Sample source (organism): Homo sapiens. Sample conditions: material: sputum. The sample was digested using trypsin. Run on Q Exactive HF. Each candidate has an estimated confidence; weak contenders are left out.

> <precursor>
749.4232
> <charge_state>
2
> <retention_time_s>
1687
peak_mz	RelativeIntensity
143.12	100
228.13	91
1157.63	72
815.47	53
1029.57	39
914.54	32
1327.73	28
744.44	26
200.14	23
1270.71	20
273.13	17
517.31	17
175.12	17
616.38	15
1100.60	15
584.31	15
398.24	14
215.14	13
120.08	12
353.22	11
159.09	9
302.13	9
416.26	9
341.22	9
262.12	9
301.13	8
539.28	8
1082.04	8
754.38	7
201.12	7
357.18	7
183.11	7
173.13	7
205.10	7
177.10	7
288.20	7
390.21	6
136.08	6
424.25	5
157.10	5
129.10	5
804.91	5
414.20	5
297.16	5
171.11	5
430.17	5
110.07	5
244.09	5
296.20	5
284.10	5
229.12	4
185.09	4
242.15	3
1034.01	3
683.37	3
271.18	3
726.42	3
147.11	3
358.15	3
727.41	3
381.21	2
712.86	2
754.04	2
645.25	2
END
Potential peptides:
1) (cam)-LGLGADVAQVTGALR, 85%
Calculated mass: 1496.8311 Da
Mass error: +0.5 ppm
Backbone bonds with an ion: 13 of 14
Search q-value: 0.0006
Taxon: Homo sapiens
Stretches of unproven order: G12-A13
Peak annotations:
* 143.12 = a(1)
* 228.13 = b(2)
* 1157.63 = y(12)
* 815.47 = y(8)
* 1029.57 = y(10)
* 914.54 = y(9)
* 1327.73 = y(14)
* 744.44 = y(7)
* 200.14 = a(2)
* 1270.71 = y(13)
* 517.31 = y(5)
* 175.12 = y(1)
* 616.38 = y(6)
* 1100.60 = y(11)
* 584.31 = b(6)
* 398.24 = b(4)
* 416.26 = y(4)
* 341.22 = b(3)
* 201.12 = int VT
* 357.18 = int LGAD
* 183.11 = int VT-18
* 173.13 = int VT-28
* 288.20 = y(2)
* 414.20 = int DVAQ
* 171.11 = b(1)
* 244.09 = int GAD
* 242.15 = int LGA
* 683.37 = b(7)
* 271.18 = y(2)-17
* 726.42 = y(7)-18
* 727.41 = y(7)-17